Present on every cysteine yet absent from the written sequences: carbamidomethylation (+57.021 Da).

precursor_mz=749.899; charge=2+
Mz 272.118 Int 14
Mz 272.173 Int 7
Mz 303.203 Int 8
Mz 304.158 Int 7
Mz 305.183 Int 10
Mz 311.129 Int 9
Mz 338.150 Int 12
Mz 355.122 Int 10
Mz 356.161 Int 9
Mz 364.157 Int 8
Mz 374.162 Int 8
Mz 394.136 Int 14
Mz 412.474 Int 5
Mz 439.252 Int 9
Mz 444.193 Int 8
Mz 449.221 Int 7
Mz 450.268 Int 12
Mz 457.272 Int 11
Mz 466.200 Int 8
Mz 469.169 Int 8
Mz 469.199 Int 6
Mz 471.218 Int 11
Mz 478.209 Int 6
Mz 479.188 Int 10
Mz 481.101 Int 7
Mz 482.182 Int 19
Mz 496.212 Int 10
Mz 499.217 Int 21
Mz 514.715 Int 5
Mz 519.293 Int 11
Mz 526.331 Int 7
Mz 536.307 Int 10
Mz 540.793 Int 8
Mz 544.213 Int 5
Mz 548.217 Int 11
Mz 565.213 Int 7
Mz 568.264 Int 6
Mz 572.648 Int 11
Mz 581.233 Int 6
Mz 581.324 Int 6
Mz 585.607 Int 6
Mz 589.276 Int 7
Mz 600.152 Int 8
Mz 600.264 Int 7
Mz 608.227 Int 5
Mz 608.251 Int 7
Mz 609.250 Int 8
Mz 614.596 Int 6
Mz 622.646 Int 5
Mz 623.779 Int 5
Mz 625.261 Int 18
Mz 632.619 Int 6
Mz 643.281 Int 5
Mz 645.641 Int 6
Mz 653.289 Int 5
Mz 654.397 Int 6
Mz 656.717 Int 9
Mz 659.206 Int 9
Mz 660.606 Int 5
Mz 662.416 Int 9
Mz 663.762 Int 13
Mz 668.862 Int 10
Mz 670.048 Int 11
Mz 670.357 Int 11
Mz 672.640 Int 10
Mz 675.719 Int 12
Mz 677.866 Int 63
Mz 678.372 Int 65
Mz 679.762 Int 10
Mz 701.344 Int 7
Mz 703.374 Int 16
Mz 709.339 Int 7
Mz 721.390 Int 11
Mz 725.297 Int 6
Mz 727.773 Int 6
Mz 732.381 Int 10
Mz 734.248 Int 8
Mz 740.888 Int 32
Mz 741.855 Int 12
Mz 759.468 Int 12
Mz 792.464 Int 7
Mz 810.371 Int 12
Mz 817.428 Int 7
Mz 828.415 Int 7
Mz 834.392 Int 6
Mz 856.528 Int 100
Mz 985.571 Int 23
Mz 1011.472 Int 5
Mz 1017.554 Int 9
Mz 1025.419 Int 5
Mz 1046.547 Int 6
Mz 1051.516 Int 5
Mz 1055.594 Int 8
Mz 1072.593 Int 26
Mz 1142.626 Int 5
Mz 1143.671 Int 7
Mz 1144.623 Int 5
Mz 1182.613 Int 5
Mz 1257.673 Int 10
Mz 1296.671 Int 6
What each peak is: y3 +VGK at 303.203, y4 +F at 450.268, y6 +LV at 662.416, y7 +P at 759.468, y8 +P at 856.528, y9 +E at 985.571, y10 +S at 1072.593, y12 +NA at 1257.673, y13 2+ +P at 677.866, y14 2+ +S at 721.390, b4 at 356.161, b7 +ASE at 643.281, y10-NH3 at 1055.594, y13-H2O 2+ at 668.862, b4-H2O at 338.150, b6-H2O at 496.212, b7-H2O at 625.261, prec-H2O 2+ at 740.888, y13 2+ 13C at 678.372
Best candidate: GSPNASEPPLVFVGK
Reliability: 0.99
PTMs: none
Molecular formula: C68H107N17O21
Share of listed intensity explained: 40%
Backbone bonds with an ion: 11 of 14
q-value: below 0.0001
Residues the ladder does not order: L10-V11, V13-K15

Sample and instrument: The analysed material came from Bos taurus. Proteolysis: trypsin. The instrument in this experiment was timsTOF.